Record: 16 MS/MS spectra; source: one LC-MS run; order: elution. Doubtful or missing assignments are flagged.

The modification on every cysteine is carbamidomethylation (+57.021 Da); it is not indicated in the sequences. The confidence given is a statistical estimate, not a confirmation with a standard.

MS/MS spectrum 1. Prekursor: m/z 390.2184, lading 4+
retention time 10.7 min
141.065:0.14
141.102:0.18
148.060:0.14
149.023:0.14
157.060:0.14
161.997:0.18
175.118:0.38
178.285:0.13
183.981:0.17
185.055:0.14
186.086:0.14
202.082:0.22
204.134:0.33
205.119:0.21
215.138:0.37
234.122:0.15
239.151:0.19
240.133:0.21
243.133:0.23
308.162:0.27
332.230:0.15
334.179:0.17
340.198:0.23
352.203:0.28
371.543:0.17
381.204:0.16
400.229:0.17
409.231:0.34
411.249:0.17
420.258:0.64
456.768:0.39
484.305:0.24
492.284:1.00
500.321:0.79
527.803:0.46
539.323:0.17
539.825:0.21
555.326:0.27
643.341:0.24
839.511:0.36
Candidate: SNNFQKPK(+114.04)PAKGK
Match probability: 99%
Modified residues: a diglycine remnant of ubiquitin on K8; Monoisotopic mass: 1556.8423 Da; Precursor mass error: +1.4 ppm; Share of listed intensity explained: 29%; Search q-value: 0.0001
Peaks accounted for:
mz,ion
185.055,b2-NH3
202.082,b2
204.134,y2
332.230,y3
420.258,y7++
484.305,y8++
500.321,y5
539.825,y9-NH3++
839.511,y7

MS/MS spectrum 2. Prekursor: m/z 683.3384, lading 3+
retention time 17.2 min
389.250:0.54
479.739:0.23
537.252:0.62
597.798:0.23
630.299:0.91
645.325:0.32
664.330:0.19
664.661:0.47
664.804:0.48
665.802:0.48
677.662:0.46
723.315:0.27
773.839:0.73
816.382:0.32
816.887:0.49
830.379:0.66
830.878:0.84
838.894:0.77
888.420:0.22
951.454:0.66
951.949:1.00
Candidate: RGETSGRVDDNEETIK(+114.04)K
Match probability: 90%
Modified residues: a diglycine remnant of ubiquitin on K16; Monoisotopic mass: 2046.9930 Da; Precursor mass error: +0.2 ppm; Share of listed intensity explained: 55%; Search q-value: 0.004; Protein: Adenylate kinase isoenzyme 1 (Ak1, Q9R0Y5); Species: Mus musculus
Peaks accounted for:
mz,ion
389.250,y2
479.739,b9++
537.252,b10++
677.662,p-NH3+++
723.315,b13++
773.839,b14++
830.379,b15++
830.878,b15++ isotope
951.454,b16++
951.949,b16++ isotope

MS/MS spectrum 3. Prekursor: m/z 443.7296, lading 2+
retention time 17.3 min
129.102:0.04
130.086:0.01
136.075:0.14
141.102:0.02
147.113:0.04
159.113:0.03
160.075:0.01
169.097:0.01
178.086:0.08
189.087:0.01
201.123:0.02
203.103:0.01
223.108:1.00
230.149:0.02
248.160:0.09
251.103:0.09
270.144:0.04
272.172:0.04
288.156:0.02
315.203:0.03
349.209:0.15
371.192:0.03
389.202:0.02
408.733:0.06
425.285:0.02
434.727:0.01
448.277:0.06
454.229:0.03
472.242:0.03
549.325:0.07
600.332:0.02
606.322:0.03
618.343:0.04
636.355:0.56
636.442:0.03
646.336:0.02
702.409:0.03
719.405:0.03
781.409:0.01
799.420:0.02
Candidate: SYSTVTTK
Match probability: 99%
Modified residues: none; Monoisotopic mass: 885.4444 Da; Precursor mass error: +0.3 ppm; Share of listed intensity explained: 82%; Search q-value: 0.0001; Protein: Titin (Ttn, A2ASS6); Species: Mus musculus
Peaks accounted for:
mz,ion
129.102,y1-H2O
130.086,y1-NH3
136.075,imm(Y)
147.113,y1
189.087,int ST
201.123,int TV
203.103,int TT
223.108,a2
230.149,y2-H2O
248.160,y2
251.103,b2
270.144,int STV-H2O
288.156,int STV
349.209,y3
389.202,int STVT
434.727,p-H2O++
448.277,y4
549.325,y5
618.343,y6-H2O
636.355,y6
781.409,y7-H2O
799.420,y7

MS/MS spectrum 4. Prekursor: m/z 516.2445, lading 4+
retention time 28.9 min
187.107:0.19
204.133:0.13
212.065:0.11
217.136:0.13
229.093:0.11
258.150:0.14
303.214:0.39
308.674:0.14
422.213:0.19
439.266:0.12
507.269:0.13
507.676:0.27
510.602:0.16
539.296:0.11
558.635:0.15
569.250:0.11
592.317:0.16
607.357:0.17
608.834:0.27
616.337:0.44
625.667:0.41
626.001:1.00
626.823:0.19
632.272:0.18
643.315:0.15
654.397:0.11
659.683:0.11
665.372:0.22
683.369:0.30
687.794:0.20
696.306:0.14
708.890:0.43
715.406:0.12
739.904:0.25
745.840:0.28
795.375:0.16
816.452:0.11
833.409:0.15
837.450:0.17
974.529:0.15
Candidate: NNMIVVQGDKHQMM(+15.99)SEGK
Match probability: 45%
Lower-ranked matches: NNMIVVQGDKHQM(+15.99)MSEGK - 45%
The peaks do not settle the modification site.
Protein: Titin (Ttn, A2ASS6); Species: Mus musculus
Peaks accounted for (best match):
mz,ion
187.107,y2-NH3
204.133,y2
212.065,b2-NH3
229.093,b2
632.272,y11++
687.794,y12-NH3++
696.306,y12++
745.840,y13++
795.375,y14++

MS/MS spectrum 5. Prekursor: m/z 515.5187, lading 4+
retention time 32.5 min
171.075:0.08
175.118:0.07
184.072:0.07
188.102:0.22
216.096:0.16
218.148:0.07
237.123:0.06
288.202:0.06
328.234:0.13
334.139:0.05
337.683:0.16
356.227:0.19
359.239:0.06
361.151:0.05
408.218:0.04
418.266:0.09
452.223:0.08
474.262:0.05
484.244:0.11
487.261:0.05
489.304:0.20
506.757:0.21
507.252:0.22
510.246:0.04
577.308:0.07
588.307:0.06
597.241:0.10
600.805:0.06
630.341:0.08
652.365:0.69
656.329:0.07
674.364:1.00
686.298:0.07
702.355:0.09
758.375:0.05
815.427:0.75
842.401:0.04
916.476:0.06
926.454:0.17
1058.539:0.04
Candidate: SKVSDLTQAANK(+114.04)NNDALR
Match probability: 90%
Modified residues: a diglycine remnant of ubiquitin on K12; Monoisotopic mass: 2058.0454 Da; Precursor mass error: +0.1 ppm; Share of listed intensity explained: 12%; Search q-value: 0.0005; Protein: Desmin (Des, P31001); Species: Mus musculus
Peaks accounted for:
mz,ion
175.118,y1
288.202,y2
359.239,y3
474.262,y4
588.307,y5
600.805,y10++
630.341,b6
656.329,y11-NH3++
702.355,y6
842.401,b15-NH3++
1058.539,y8
Likely also present: NTYYASIAK, charge 2, m/z 515.77; its peaks: b2 216.096, y2 218.148, y4 418.266, y5 489.304, y6 652.365, y7 815.427, y8 916.476

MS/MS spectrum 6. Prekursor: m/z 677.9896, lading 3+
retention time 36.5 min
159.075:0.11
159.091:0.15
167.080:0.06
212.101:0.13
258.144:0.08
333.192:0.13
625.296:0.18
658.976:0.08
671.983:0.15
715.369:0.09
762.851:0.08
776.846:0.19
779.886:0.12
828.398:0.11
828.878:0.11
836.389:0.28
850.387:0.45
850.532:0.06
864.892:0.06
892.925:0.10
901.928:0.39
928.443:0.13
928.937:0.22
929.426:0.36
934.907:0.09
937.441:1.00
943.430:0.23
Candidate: GTAEDEERLEREHFWK
Match probability: 90%
Modified residues: none; Monoisotopic mass: 2030.9446 Da; Precursor mass error: +1.2 ppm; Share of listed intensity explained: 81%; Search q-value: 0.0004; Protein: Carnosine N-methyltransferase (Carnmt1, Q80UY1); Species: Mus musculus
Peaks accounted for:
mz,ion
159.075,b2
159.091,imm(W)
212.101,b3-H2O
333.192,y2
625.296,y14+++
658.976,y15+++
671.983,p-H2O+++
715.369,y10++
776.846,b13++
779.886,y11++
828.398,y12-H2O++
828.878,y12-NH3++
850.387,b14++
892.925,y13-H2O++
901.928,y13++
928.443,y14-H2O++
928.937,y14-NH3++
934.907,b15-NH3++
937.441,y14++
943.430,b15++

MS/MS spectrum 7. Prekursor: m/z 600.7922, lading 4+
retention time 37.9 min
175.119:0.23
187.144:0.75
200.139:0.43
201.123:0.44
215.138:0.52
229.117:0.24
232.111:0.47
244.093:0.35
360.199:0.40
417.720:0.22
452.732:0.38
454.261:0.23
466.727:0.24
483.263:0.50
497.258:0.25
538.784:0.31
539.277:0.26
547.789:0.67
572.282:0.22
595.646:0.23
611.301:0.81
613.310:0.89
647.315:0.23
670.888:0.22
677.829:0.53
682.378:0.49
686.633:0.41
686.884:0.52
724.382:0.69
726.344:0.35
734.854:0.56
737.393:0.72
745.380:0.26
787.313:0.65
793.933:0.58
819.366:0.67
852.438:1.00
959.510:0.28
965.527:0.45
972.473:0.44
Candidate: KK(+114.04)M(+15.99)EGDLNEMEIQLNHANR
Match probability: 50%
Lower-ranked matches: K(+114.04)KM(+15.99)EGDLNEMEIQLNHANR - 45%
The peaks do not settle the modification site.
Peaks accounted for (best match):
mz,ion
175.119,y1
201.123,int DL-CO
229.117,int DL
244.093,int NE
360.199,y3
466.727,b7++
483.263,y8++
497.258,y4
538.784,y9-H2O++
539.277,y9-NH3++
547.789,y9++
611.301,y5
613.310,y10++
647.315,b4
677.829,y11++
724.382,y6
726.344,y12-NH3++
734.854,y12++
819.366,b6
852.438,y7
965.527,y8

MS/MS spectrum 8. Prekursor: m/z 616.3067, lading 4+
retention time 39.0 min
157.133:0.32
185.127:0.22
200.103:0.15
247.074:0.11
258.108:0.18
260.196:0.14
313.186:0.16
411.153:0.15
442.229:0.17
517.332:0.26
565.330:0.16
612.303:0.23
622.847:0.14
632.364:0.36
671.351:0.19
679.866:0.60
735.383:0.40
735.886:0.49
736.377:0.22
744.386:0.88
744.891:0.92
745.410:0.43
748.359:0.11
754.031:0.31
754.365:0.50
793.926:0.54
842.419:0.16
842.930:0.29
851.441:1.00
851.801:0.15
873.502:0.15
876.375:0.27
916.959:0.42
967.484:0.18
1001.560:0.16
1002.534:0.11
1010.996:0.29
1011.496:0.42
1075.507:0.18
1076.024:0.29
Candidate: LAQESTMDVENDKQQLDEKLK
Match probability: 99%
Modified residues: none; Monoisotopic mass: 2461.2006 Da; Precursor mass error: -1.2 ppm; Share of listed intensity explained: 82%; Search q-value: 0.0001; Protein: Myosin-1 (Myh1, Q5SX40); Species: Mus musculus
Peaks accounted for:
mz,ion
157.133,a2
185.127,b2
200.103,int AQ
247.074,int MD
258.108,int QE
260.196,y2
313.186,b3
442.229,b4
517.332,y4
565.330,y9++
612.303,b6-H2O
622.847,y10++
632.364,y5
671.351,y11-NH3++
679.866,y11++
735.383,y12-H2O++
735.886,y12-H2O++ isotope
744.386,y12++
744.891,y12++ isotope
793.926,y13++
842.419,y14-H2O++
842.930,y14-NH3++
851.441,y14++
873.502,y7
876.375,b8
916.959,y15++
967.484,y16++
1001.560,y8
1010.996,y17++
1011.496,y17++ isotope
1075.507,y18++

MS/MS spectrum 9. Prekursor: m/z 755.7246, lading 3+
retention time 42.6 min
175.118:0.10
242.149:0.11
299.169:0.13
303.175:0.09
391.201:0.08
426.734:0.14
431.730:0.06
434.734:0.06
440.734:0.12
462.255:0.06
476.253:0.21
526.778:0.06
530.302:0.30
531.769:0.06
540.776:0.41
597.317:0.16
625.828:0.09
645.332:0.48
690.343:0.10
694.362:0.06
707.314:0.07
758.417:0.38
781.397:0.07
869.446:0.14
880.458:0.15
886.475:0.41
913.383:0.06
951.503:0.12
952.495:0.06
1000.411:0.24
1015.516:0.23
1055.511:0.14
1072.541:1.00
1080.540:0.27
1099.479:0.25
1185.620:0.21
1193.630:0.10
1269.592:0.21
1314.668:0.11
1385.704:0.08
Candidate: KK(+114.04)HADSVAELGEQIDNLQR
Match probability: 80%
Lower-ranked matches: K(+114.04)KHADSVAELGEQIDNLQR - 15%
The peaks do not settle the modification site.
Peaks accounted for (best match):
mz,ion
175.118,y1
242.149,int QI
303.175,y2
391.201,b6++
431.730,b7-H2O++
434.734,y7-H2O++
440.734,b7++
476.253,b8++
530.302,y4
531.769,b9-H2O++
540.776,b9++
597.317,b10++
625.828,b11++
645.332,y5
690.343,b12++
694.362,b5
758.417,y6
781.397,b6
869.446,y7-NH3
880.458,b7
886.475,y7
951.503,b8
1015.516,y8
1055.511,y9-NH3
1072.541,y9
1080.540,b9
1185.620,y10
1193.630,b10
1314.668,y11
1385.704,y12

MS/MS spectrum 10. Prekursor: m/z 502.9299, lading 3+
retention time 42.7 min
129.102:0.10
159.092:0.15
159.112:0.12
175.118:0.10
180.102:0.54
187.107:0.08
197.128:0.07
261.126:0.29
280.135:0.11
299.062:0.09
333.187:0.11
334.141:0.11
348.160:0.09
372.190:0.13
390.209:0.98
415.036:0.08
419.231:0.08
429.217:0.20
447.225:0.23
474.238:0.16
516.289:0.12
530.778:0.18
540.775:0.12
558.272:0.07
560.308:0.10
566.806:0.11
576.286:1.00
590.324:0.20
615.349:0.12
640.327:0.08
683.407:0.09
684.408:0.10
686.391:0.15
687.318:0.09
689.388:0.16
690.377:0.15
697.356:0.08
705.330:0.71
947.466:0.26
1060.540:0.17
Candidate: IM(+15.99)SVIK(+114.04)EWGTGR
Match probability: 99%
Modified residues: oxidation on M2 and a diglycine remnant of ubiquitin on K6; Monoisotopic mass: 1505.7660 Da; Precursor mass error: +1.2 ppm; Share of listed intensity explained: 69%; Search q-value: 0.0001; Protein: Sarcoplasmic/endoplasmic reticulum calcium ATPase 1 (Atp2a1, Q8R429); Species: Mus musculus
Peaks accounted for:
mz,ion
159.092,imm(W)
159.112,int SV-CO
175.118,y1
187.107,int SV
197.128,b2-CH4SO
261.126,b2
280.135,y5-NH3++
333.187,y3
334.141,int M(+15.99)SV
348.160,b3
390.209,y4
419.231,a4
429.217,b4-H2O
447.225,b4
474.238,y7++
530.778,y8++
558.272,y5-H2O
560.308,b5
576.286,y5
687.318,y6-H2O
705.330,y6
947.466,y7
1060.540,y8

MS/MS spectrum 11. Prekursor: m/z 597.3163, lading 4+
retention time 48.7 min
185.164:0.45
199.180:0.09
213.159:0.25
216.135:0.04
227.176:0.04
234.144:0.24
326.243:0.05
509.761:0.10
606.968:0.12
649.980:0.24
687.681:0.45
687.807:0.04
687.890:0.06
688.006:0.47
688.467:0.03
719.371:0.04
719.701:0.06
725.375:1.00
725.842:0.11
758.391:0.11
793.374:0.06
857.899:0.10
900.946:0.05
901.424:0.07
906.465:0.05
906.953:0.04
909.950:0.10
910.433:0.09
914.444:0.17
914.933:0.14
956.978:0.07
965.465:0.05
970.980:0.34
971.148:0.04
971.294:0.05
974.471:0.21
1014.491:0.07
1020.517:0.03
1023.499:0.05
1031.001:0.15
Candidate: LVILEGELERSEERAEVAESK
Match probability: 90%
Modified residues: none; Monoisotopic mass: 2385.2387 Da; Precursor mass error: -1.1 ppm; Share of listed intensity explained: 64%; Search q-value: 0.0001; Protein: Tropomyosin beta chain (Tpm2, P58774); Species: Mus musculus
Peaks accounted for:
mz,ion
185.164,a2
199.180,int IL-CO
213.159,b2
216.135,y2-H2O
227.176,int IL
234.144,y2
326.243,b3
509.761,y9++
606.968,y16+++
649.980,y17+++
687.681,y18+++
725.375,y19+++
758.391,y20+++
900.946,y16-H2O++
901.424,y16-NH3++
909.950,y16++
965.465,y17-H2O++
974.471,y17++
1031.001,y18++

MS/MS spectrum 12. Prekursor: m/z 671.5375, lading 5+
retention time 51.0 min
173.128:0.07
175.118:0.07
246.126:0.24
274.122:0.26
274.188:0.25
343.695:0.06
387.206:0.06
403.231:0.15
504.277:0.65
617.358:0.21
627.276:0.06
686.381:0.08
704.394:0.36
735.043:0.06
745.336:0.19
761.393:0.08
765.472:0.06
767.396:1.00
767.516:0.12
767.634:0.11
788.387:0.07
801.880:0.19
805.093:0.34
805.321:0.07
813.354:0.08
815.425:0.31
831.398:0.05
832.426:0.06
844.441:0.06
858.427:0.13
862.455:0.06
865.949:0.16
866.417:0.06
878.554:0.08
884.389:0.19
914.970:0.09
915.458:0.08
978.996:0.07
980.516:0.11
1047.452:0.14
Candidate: ASTHETWAYGKEQILLQKDYESASLTEVR
Match probability: 99%
Modified residues: none; Monoisotopic mass: 3352.6575 Da; Precursor mass error: -1.9 ppm; Share of listed intensity explained: 49%; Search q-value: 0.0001; Protein: Alpha-actinin-2 (Actn2, Q9JI91); Species: Mus musculus
Peaks accounted for:
mz,ion
175.118,y1
274.188,y2
343.695,y6-H2O++
403.231,y3
504.277,y4
617.358,y5
627.276,b6
686.381,y6-H2O
704.394,y6
745.336,b13++
788.387,b20+++
801.880,b14++
813.354,b7
831.398,b21+++
844.441,y8-H2O
858.427,b15++
862.455,y8
884.389,b8
914.970,b16++
978.996,b17++
1047.452,b9

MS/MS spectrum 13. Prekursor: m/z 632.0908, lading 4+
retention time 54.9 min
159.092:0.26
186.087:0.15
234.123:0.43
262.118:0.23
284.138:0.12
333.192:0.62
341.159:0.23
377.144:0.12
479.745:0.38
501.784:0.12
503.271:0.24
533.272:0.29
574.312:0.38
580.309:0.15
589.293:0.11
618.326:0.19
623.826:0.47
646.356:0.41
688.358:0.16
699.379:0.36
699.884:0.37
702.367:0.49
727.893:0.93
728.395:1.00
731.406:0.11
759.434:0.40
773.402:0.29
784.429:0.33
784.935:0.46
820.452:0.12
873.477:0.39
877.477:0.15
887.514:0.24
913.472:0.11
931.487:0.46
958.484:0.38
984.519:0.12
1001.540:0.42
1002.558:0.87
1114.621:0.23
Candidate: RQFAAQANAIGPWIQGKVEEVGR
Match probability: 99%
Modified residues: none; Monoisotopic mass: 2524.3299 Da; Precursor mass error: +1.7 ppm; Share of listed intensity explained: 62%; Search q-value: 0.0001; Protein: Alpha-actinin-3 (Actn3, O88990); Species: Mus musculus
Peaks accounted for:
mz,ion
159.092,imm(W)
186.087,int AN
284.138,int PW
341.159,int GPW
479.745,b9++
503.271,b4
574.312,b5
589.293,y5
646.356,b18+++
688.358,y6
699.379,y12++
699.884,y12++ isotope
702.367,b6
727.893,y13++
728.395,y13++ isotope
773.402,b7
784.429,y14++
784.935,y14++ isotope
873.477,y8
958.484,b9
984.519,y9-NH3
1001.540,y9
1114.621,y10
Likely also present: NFDKILAEWK, charge 2, m/z 632.34; its peaks: b2 262.118, y2 333.192, b3 377.144, y4 533.272, b5 618.326, b6 731.406, y6 759.434, b8 931.487, y8 1002.558

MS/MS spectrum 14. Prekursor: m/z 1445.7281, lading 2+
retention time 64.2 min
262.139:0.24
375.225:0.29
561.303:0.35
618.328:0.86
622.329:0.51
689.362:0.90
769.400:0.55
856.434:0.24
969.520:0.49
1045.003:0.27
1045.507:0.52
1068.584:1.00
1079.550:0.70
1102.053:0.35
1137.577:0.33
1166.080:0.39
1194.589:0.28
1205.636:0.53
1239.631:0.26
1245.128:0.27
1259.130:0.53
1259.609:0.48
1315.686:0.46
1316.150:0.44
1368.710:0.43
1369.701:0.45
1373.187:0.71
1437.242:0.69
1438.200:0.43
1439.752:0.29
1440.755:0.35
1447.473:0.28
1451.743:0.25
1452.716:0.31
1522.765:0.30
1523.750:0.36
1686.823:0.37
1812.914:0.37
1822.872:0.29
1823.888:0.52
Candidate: GKVEAHFSLVHYAGTVDYNIAGWLDK
Match probability: 99%
Modified residues: none; Monoisotopic mass: 2889.4450 Da; Precursor mass error: -1.2 ppm; Share of listed intensity explained: 62%; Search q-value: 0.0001; Protein: Myosin-1 (Myh1, Q5SX40); Species: Mus musculus
Peaks accounted for:
mz,ion
262.139,y2
375.225,y3
561.303,y4
618.328,y5
622.329,b6
689.362,y6
769.400,b7
856.434,b8
969.520,b9
1045.003,b19++
1045.507,b19++ isotope
1068.584,b10
1079.550,y9
1194.589,y10
1205.636,b11
1368.710,b12
1437.242,p-NH3++
1439.752,b13
1440.755,b13 isotope
1451.743,y13
1522.765,y14
1822.872,y16
1823.888,y16 isotope

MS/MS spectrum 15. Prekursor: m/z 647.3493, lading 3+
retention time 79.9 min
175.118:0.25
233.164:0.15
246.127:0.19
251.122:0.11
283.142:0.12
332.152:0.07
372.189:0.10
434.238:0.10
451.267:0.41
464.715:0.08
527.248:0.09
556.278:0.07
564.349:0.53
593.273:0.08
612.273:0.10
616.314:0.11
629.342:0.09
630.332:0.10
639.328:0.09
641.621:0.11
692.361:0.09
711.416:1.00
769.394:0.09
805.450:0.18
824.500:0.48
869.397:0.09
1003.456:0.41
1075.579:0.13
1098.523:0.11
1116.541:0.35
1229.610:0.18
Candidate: KFYFDSGTGLLFLYLR
Match probability: 90%
Modified residues: none; Monoisotopic mass: 1939.0244 Da; Precursor mass error: +0.9 ppm; Share of listed intensity explained: 64%; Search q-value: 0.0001; Protein: Cell surface hyaluronidase (Cemip2, Q5FWI3); Species: Mus musculus
Peaks accounted for:
mz,ion
175.118,y1
434.238,y3-NH3
451.267,y3
464.715,b8-H2O++
564.349,y4
711.416,y5
824.500,y6
1003.456,b9
1098.523,b10-H2O
1116.541,b10
1229.610,b11

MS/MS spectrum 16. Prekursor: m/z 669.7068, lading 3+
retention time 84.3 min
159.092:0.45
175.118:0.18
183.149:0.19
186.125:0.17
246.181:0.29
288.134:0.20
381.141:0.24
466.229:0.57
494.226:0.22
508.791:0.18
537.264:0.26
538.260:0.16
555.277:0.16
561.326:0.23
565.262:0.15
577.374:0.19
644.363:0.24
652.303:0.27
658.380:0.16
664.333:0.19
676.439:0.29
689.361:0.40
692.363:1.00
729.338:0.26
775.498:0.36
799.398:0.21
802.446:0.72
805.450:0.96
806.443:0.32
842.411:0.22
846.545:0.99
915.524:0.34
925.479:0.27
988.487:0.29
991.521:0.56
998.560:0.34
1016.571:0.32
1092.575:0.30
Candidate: KPDPPPGLLTWIMSIDVK
Match probability: 90%
Modified residues: none; Monoisotopic mass: 2006.0911 Da; Precursor mass error: +3.7 ppm; Share of listed intensity explained: 50%; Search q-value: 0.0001; Protein: Ryanodine receptor 1 (Ryr1, E9PZQ0); Species: Mus musculus
Peaks accounted for:
mz,ion
159.092,imm(W)
246.181,y2
288.134,int TW
508.791,b10++
561.326,y5
658.380,b12++
689.361,b7
692.363,y6
802.446,b8
805.450,y7
915.524,b9
991.521,y8
998.560,b10-H2O
1016.571,b10
1092.575,y9

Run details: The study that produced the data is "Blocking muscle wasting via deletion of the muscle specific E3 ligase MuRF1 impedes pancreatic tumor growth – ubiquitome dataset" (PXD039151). Sample organism: Mus musculus. Recorded for this sample: material: tibialis anterior muscle (pooled); extract: diGly (K-ε-GG) ubiquitin remnant peptide enrichment. Enzyme: trypsin. Instrument: Orbitrap Fusion Lumos (fragmentation by HCD).